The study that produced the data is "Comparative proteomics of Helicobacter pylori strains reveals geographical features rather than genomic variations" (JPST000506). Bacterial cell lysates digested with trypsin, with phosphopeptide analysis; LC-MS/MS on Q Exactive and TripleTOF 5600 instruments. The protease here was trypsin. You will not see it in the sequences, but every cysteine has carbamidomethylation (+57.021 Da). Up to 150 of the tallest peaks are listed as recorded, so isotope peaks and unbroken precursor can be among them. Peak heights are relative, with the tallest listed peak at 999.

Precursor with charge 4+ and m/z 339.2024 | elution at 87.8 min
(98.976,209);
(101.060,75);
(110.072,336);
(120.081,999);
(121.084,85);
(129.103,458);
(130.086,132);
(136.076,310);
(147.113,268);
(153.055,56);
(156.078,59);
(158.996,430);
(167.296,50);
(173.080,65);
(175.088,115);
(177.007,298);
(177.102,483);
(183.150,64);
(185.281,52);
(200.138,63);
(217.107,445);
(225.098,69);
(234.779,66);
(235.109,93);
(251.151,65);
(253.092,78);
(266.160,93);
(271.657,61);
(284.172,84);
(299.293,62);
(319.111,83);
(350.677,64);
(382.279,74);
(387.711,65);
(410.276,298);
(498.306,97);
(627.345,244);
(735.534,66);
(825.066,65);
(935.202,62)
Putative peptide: KAPILGFETIHK
Confidence: very high
Next best: none found
Mods: none; Formula: C64H104N16O16; Monoisotopic mass: 1352.7816 Da; Precursor error: -0.8 ppm; Bond coverage: 7 of 11; Precursor neutral mass: 1352.780 Da
Fragment annotation: 110.072 (H immonium); 120.081 (F immonium); 121.084 (F immonium isotope); 129.103 (y1-H2O); 130.086 (y1-NH3); 147.113 (y1); 200.138 (b2); 266.160 (y2-H2O); 284.172 (y2); 382.279 (a4); 387.711 (y6++); 410.276 (b4); 498.306 (y4); 627.345 (y5)